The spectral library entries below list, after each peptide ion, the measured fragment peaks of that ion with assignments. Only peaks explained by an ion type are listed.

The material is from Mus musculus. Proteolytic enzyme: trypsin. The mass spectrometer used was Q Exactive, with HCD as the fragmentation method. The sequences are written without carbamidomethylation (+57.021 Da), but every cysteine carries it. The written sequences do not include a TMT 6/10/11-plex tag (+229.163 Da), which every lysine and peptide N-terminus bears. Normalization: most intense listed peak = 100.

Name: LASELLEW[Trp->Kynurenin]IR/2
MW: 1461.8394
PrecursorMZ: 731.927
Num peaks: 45
102.055 2 immonium E
112.087 4 immonium R-17
157.109 2 y_1-18
158.092 10 y_1-17
175.119 44 y_1
199.071 1 int. SE-18
199.180 2 int. LL-28
215.139 2 int. EL-28
217.081 2 int. SE
227.175 1 int. LL
230.170 100 intact tag
243.134 9 int. EL
270.108 3 int. ASE-18
271.177 7 y_2-17
276.170 3 int. W[Trp->Kynurenin]I-28
288.118 2 int. ASE
288.203 11 y_2
302.113 9 int. EW[Trp->Kynurenin]-18
304.165 1 int. W[Trp->Kynurenin]I
315.259 31 a_1
320.124 1 int. EW[Trp->Kynurenin]
330.166 3 int. SEL
343.254 35 b_1
386.296 4 a_2
401.202 3 int. ASEL
414.291 21 b_2
433.209 2 int. LEW[Trp->Kynurenin]
461.249 5 y_3-17
473.329 3 a_3
478.277 10 y_3
483.315 2 b_3-18
501.323 12 b_3
602.370 10 a_4
607.318 2 y_4
612.353 4 b_4-18
630.365 53 b_4
715.453 6 a_5
743.449 45 b_5
828.536 3 a_6
833.487 7 y_6
856.533 21 b_6
957.580 2 a_7
985.576 16 b_7
1049.559 6 y_8
1120.601 11 y_9
Confidence in the match: 90%

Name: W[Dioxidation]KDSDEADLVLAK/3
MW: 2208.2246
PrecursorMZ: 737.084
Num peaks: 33
102.055 1 immonium E
185.165 4 int. LV-28
201.124 4 int. DL-28
213.160 2 int. LV
229.119 2 int. DL
230.170 47 intact tag
328.187 1 int. DLV
359.251 2 y_1-17
376.276 43 y_1
403.248 2 b_2^2+
420.245 2 a_1
447.313 51 y_2
448.240 3 b_1
460.766 41 b_3^2+
504.284 3 b_4^2+
552.790 1 b_5-18^2+
560.397 47 y_3
561.796 56 b_5^2+
626.317 18 b_6^2+
659.466 18 y_4
661.836 7 b_7^2+
710.344 6 b_8-18^2+
719.349 100 b_8^2+
772.550 12 y_5
775.892 14 b_9^2+
825.424 5 b_10^2+
887.577 4 y_6
920.527 3 b_3
958.618 3 y_7
1087.656 2 y_8
1122.587 2 b_5
1289.717 1 y_10
1437.693 3 b_8
Confidence in the match: 90%